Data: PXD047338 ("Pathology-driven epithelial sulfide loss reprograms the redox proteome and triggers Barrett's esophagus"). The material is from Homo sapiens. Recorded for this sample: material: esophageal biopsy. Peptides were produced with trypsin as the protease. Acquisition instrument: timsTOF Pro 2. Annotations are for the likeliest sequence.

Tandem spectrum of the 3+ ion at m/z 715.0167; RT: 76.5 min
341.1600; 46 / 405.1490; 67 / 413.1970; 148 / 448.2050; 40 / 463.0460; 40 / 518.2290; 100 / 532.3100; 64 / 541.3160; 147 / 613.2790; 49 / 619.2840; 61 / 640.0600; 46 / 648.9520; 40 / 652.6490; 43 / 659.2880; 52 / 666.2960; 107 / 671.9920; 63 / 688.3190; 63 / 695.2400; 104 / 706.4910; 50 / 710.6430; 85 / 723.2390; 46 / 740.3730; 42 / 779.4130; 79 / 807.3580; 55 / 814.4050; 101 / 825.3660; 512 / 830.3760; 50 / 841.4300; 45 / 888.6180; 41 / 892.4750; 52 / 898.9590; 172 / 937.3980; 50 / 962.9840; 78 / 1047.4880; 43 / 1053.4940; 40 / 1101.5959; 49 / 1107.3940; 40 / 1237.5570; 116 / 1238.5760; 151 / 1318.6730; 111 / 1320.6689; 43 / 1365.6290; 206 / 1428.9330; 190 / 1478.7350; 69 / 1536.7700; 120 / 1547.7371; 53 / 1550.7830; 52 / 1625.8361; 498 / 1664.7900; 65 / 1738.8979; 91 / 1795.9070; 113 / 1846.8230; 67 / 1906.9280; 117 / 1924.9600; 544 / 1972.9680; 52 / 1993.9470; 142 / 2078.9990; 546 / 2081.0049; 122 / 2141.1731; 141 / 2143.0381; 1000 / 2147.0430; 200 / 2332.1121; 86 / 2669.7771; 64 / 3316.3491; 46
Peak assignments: 825.3660 = y(8), 413.1970 = y(8)^2, 1053.4940 = y(10), 1237.5570 = y(12), 619.2840 = y(12)^2, 1478.7350 = y(14), 1625.8361 = y(15), 1738.8979 = y(16), 1795.9070 = y(17), 1924.9600 = y(18), 962.9840 = y(18)^2, 405.1490 = b(4), 518.2290 = b(5), 1318.6730 = b(12), 807.3580 = y(8)-18, 1906.9280 = y(18)-18, 1993.9470 = b(19)-18, 2143.0381 = prec
Top candidate: AM[+15.9949]EGIFIKPSVEPSAGHDEL
Assignment confidence: good, 90%
Formula: C94H147N23O32S; Precursor error: -1.0 ppm; Bond coverage: 8 of 19; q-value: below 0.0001; Protein's organism: Homo sapiens